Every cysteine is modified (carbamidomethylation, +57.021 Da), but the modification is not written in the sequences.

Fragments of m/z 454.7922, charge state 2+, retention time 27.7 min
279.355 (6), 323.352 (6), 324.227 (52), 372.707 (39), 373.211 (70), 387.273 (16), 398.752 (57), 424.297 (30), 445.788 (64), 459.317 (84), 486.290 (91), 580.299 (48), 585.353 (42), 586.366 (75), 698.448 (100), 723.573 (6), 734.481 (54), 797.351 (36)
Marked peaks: 373.21 y3; 486.29 y4; 585.35 y5; 698.45 y6; 324.23 b3; 445.79 precursor-H2O 2+
Peptide matches:
  LPLVLPEK (secure)
Modifications: none
Formula: C44H77N9O11
Explained intensity: 48%
Bond coverage: 4 of 7
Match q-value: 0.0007
Residues whose order the peaks leave open: L1-P2, P6-K8

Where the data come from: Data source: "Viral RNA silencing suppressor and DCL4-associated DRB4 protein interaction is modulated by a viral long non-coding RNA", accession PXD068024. Sample from Nicotiana benthamiana. Recorded for this sample: material: leaf; treatment: TurboID-EYFP-p14 (bait); extract: streptavidin enrichment of biotinylated proteins; dose: 200 µM biotin; time: 40 h post-infiltration plus 6 h biotin; method: timsTOF Pro 2, DDA. The digest was prepared with trypsin.